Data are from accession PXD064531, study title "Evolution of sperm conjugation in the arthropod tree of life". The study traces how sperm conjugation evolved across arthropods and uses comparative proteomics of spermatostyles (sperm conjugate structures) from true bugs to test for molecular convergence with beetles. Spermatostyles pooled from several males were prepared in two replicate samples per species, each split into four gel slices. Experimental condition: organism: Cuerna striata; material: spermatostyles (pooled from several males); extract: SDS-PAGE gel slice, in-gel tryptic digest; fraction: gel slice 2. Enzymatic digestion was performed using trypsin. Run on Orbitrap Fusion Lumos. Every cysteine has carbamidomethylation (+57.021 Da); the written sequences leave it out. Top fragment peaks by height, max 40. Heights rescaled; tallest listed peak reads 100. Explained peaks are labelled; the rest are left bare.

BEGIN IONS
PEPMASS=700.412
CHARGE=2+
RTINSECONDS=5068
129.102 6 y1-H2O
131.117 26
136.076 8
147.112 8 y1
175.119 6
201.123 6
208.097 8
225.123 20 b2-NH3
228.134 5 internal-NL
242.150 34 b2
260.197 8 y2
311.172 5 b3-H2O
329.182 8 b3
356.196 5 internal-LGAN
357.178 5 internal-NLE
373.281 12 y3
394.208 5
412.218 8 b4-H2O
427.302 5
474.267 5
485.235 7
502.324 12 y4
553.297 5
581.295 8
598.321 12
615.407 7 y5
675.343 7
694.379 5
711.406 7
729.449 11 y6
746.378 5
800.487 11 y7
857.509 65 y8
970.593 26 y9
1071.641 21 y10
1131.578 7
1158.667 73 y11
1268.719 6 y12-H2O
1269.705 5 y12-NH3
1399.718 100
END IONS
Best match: LQSTLGANLELLK - 99%
Chemical formula: C62H110N16O20
Calculated mass: 1398.8082 Da
Matched intensity: 61%
Bonds covered: 11 of 12
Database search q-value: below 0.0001
From protein: ODAD1 central coiled coil region domain-containing protein (g.31973, A0A1B6H0E5)
Protein positions: 106-118
Precursor neutral mass: 1398.809 Da
Order taken from the database: L1-Q2